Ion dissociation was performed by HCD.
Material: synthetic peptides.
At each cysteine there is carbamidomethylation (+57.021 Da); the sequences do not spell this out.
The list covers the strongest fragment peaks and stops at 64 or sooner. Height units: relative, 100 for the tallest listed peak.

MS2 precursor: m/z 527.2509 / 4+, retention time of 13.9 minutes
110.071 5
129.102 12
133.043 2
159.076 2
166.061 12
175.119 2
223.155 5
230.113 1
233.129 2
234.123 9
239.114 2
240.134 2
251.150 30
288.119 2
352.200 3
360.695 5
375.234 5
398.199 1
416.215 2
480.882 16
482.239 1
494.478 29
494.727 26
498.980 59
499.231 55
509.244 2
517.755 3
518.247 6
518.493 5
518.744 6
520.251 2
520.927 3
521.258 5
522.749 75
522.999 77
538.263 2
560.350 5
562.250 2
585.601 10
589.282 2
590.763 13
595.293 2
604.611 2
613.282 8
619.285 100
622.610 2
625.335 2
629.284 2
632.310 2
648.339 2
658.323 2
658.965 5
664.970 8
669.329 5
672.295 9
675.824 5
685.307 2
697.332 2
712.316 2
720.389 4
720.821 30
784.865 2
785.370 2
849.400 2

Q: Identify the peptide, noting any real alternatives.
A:
- IHTGEKPYGCNECGKTVR (near certain, 99%)

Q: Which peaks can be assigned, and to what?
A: 619.285 y16+++ | 522.999 parent-NH3++++ | 522.749 parent-H2O++++ | 498.980 y17++++ | 499.231 y17++++ 13C | 251.150 b2+ | 720.821 y12++ | 480.882 y12+++ | 590.763 y10++ | 585.601 y15+++ | 672.295 y11++ | 664.970 y17+++ | 560.350 y5+ | 375.234 y3+ | 223.155 a2+ | 360.695 y6++ | 110.071 Imm-H | 720.389 y6+ | 352.200 b3+ | 175.119 y1+ | 416.215 y7-H2O++ | 159.076 int(TG) | 538.263 b5+ | 785.370 y13++ 13C | 562.250 y9++ | 288.119 int(TGE) | 648.339 b6-H2O+ | 784.865 y13++ | 849.400 y14++ | 239.114 int(HT) | 520.251 b5-H2O+ | 133.043 Imm-C(cam) | 629.284 b11++ | 712.316 y12-NH3++ | 482.239 y8++